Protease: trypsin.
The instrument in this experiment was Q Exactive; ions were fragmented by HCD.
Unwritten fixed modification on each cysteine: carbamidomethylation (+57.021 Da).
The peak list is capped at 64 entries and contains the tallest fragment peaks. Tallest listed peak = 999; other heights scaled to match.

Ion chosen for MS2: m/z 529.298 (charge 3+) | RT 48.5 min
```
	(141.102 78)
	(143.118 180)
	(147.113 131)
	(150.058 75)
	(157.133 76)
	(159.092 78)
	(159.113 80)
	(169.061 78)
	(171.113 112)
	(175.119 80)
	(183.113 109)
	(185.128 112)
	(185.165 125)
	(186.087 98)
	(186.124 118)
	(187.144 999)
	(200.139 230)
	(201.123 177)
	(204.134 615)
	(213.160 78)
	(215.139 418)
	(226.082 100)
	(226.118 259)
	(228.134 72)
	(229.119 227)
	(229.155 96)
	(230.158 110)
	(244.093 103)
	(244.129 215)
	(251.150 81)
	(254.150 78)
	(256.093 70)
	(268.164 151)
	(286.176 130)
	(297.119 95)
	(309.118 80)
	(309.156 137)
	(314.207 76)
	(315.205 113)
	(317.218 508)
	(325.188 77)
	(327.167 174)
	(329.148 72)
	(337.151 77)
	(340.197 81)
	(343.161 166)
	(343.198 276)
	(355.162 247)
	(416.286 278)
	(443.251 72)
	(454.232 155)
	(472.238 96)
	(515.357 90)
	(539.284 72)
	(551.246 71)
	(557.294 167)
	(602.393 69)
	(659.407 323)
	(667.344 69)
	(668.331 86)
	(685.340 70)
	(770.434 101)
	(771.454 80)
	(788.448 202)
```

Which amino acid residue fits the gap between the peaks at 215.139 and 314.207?
The two peaks differ by 99.068; this matches valine (V), residue mass 99.068.

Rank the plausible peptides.
TIVENAGLEGSVVIGK, 99%

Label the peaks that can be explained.
187.144: a2
204.134: y2
317.218: y3
215.139: b2
659.407: y7
416.286: y4
343.198: GSVV internal
226.118: GSV-H2O internal
229.119: VE internal
244.129: GSV internal
788.448: y8
143.118: GL-CO internal
201.123: VE-CO internal
557.294: b5
343.161: VEN internal
268.164: SVV-H2O internal
147.113: y1
286.176: SVV internal
185.165: IV-CO internal
186.124: y2-H2O
171.113: GL internal
244.093: EN internal
770.434: y8-H2O
226.082: EN-H2O internal
186.087: NA internal
515.357: y5
668.331: b7-NH3
159.113: y3²⁺
213.160: IV internal
314.207: b3
443.251: b4
539.284: b5-H2O
667.344: b7-H2O
602.393: y6

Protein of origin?
Heat shock protein 60 (MMYC01_201385, A0A175WCI9), residues 481 to 496.